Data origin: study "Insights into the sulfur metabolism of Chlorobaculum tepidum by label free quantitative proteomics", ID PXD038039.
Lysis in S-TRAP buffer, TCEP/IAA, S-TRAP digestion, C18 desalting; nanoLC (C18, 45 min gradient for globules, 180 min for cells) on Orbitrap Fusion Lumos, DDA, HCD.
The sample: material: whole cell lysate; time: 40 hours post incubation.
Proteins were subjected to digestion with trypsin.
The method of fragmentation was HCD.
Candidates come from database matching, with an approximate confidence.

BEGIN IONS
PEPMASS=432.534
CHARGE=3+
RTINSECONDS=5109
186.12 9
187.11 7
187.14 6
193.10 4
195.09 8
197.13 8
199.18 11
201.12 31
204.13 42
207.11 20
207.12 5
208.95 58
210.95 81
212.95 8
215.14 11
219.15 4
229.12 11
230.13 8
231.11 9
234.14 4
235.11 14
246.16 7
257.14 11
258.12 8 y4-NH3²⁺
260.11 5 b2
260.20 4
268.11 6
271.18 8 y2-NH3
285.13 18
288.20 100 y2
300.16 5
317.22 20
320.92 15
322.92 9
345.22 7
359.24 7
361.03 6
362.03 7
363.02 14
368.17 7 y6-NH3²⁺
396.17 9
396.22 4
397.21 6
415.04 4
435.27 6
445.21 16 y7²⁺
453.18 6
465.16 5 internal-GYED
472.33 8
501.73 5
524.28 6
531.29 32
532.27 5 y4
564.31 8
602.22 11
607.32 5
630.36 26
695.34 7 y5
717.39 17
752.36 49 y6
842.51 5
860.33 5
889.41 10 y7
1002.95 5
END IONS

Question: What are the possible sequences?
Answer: MQFHGYEDLR 99%

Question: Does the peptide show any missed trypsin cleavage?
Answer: No site was missed.